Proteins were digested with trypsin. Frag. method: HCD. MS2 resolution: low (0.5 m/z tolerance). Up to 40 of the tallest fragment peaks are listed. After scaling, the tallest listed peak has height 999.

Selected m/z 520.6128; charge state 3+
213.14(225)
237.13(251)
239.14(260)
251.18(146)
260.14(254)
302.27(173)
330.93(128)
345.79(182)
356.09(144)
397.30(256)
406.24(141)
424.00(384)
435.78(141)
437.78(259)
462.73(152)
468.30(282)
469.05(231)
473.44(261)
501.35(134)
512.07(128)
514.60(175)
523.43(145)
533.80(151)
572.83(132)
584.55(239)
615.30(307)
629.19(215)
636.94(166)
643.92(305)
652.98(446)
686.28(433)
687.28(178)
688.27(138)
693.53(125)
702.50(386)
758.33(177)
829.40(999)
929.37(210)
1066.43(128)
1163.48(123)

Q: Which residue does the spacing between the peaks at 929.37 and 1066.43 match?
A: The residue matching the gap of 137.06 is histidine (H), residue mass 137.06.

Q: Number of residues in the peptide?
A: The peptide is 14 residues long.

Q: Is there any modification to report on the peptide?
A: No, nothing to report.

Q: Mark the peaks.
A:
260.14  y2
397.30  y3
435.78  y11³⁺
437.78  b8²⁺
468.30  y4
473.44  b9²⁺
514.60  prec-H2O³⁺
533.80  y9²⁺
584.55  y10²⁺
615.30  y5
643.92  y11-H2O²⁺
652.98  y11²⁺
686.28  y6
687.28  y6 M+1
693.53  y12-H2O²⁺
702.50  y12²⁺
929.37  y8
1066.43  y9
1163.48  b11

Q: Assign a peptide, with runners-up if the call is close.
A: GVVHTHGWAFAHLK, 99%

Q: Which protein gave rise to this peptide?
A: Uncharacterized acyl--CoA ligase YtcI (ytcI, C0SPB0), residues 187 to 200.